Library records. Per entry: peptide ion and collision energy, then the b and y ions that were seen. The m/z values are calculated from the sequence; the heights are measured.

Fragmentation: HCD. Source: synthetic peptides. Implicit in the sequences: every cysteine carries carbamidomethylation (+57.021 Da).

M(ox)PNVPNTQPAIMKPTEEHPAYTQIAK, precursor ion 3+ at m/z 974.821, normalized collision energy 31
147.113 8 y1
218.150 11 y2
245.095 56 b2
331.234 6 y3
359.138 36 b3
458.207 66 b4
459.293 6 y4
560.340 13 y5
723.404 9 y6
742.873 28 y13^2
770.350 5 b7
794.441 5 y7
806.920 6 y14^2
872.440 10 y15^2
891.493 51 y8
898.409 17 b8
964.501 4 y17^2
995.461 10 b9
1013.027 43 y18^2
1028.552 13 y9
1066.499 8 b10
1157.595 10 y10
1179.583 6 b11
1233.128 100 y22^2
1282.662 8 y23^2
1339.684 8 y24^2
1484.738 62 y13
1612.833 9 y14
1743.873 10 y15

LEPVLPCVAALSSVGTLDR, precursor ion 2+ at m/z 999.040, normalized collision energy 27
175.119 2 y1
243.134 8 b2
290.146 1 y2
340.187 7 b3
403.230 1 y3
439.255 20 b4
504.278 1 y4
552.339 37 b5
561.299 6 y5
649.392 1 b6
660.367 2 y6
723.375 29 y14^2
747.400 4 y7
779.917 14 y15^2
809.423 1 b7
834.432 11 y8
877.977 59 y17^2
908.491 3 b8
947.516 5 y9
979.528 1 b9
1018.553 8 y10
1050.565 1 b10
1089.590 13 y11
1163.649 1 b11
1188.658 4 y12
1348.689 4 y13
1445.742 100 y14
1558.826 9 y15
1657.894 1 y16
1754.947 3 y17

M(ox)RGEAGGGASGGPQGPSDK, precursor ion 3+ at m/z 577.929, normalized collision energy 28
147.113 7 y1
338.148 16 b7^2
364.682 79 y7^2
366.658 68 b8^2
393.193 42 y8^2
402.177 58 b9^2
421.704 25 y9^2
445.693 20 b10^2
446.225 26 y4
465.220 76 y10^2
474.204 14 b11^2
502.714 22 b12^2
503.246 81 y5
561.245 11 b5
615.270 14 b14^2
618.266 11 b6
643.781 15 b15^2
675.288 14 b7
728.357 68 y7
732.309 89 b8
785.379 57 y8
803.346 90 b9
842.400 100 y9
890.378 14 b10
929.432 88 y10
947.400 16 b11

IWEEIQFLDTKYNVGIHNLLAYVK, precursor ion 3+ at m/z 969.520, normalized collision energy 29
147.113 23 y1
246.181 19 y2
300.171 100 b2
409.245 15 y3
429.213 45 b3
480.282 24 y4
558.256 70 b4
564.332 15 y10^2
671.340 28 b5
799.398 20 b6
820.493 16 y7
866.991 22 y15^2
924.504 29 y16^2
946.467 17 b7
957.552 37 y8
981.046 44 y17^2
1054.581 60 y18^2
1101.055 18 b18^2
1118.610 88 y19^2
1127.657 53 y10
1174.578 12 b9
1175.152 59 y20^2
1226.726 15 y11
1239.673 57 y21^2
1249.658 13 b21^2
1275.626 14 b10
1304.194 86 y22^2
1331.189 9 b22^2
1340.769 21 y12
1397.234 18 y23^2
1503.832 24 y13